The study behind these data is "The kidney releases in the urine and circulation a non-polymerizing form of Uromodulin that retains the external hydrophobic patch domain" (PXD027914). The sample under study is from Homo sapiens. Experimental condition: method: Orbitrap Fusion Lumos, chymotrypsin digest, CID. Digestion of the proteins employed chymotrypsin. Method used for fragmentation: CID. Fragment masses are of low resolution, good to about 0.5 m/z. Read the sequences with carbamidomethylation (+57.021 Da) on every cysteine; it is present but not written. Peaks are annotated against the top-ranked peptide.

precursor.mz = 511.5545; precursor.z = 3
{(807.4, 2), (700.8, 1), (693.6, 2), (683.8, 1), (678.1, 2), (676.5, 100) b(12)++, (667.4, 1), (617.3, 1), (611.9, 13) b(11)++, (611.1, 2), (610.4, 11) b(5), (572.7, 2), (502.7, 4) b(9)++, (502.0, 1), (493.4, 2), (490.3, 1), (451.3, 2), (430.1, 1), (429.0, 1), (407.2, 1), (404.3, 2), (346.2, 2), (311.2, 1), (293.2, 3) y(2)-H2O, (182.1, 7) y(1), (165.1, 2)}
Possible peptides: {"DHM[Oxidation]LPGAEHFAEY": "90%"}
Formula: C68H93N17O22S
Calculated mass: 1531.6402 Da
Matched intensity: 81%
Cleavages seen: 4 of 12
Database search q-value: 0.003
Taxon: Homo sapiens
Order taken from the database: D1-P5, G6-H9, F10-A11